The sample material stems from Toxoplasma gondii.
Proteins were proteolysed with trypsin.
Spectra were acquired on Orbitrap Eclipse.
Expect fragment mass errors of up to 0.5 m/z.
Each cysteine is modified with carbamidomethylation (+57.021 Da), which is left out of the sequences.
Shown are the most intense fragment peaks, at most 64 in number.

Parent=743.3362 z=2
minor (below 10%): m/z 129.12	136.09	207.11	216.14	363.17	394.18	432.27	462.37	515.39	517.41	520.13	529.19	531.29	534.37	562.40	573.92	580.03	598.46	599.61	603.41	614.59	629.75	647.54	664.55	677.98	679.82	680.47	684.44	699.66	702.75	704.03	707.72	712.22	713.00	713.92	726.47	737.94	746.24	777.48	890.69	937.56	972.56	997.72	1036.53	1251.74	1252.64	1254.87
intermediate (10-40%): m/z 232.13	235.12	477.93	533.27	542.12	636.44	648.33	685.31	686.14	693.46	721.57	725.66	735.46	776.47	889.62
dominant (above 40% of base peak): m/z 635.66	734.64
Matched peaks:
p-18(2+)	734.64
y6	648.33
y5	533.27
b2	235.12
y8	889.62
y7	776.47
a2	207.11
y7+i	777.48
y9	1036.53
y5+i	534.37
y4	462.37
y5-18	515.39
b4-18	432.27
y8+i	890.69
y11	1251.74
Likeliest peptide: YASQM[Oxidation]LQDAESAR [99%]
Chemical formula: C60H96N18O24S; Matched intensity: 30%; Backbone bonds with an ion: 7 of 12; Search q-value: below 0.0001; Observed mass: 1484.658 Da; Order not shown by the fragments: Y1-A2, S3-Q4, E10-R13